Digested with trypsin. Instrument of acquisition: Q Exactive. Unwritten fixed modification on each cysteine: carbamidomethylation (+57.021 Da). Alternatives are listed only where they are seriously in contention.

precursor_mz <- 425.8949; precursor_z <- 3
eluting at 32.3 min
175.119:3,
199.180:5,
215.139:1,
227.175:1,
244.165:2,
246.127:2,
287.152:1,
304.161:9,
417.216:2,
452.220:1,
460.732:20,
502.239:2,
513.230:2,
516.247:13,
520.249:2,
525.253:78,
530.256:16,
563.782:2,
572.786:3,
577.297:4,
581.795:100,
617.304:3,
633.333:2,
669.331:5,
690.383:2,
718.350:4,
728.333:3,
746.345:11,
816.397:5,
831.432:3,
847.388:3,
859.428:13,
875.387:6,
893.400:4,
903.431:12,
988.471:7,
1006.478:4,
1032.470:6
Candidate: ILESFRPEER
P(correct): 0.99
PTMs: none
Chemical formula: C56H90N16O18
Calculated mass: 1274.6619 Da
Error: +0.8 ppm
Share of listed intensity explained: 78%
Backbone bonds with an ion: 7 of 9
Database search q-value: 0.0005
Ion assignments:
175.119	y1
199.180	a2
227.175	b2
304.161	y2
417.216	y6++
452.220	y7-NH3++
460.732	y7++
513.230	y4-NH3
516.247	y8-H2O++
520.249	int. ESFR
525.253	y8++
530.256	y4
572.786	y9-H2O++
581.795	y9++
669.331	y5-NH3
816.397	y6-NH3
903.431	y7-NH3
1032.470	y8-NH3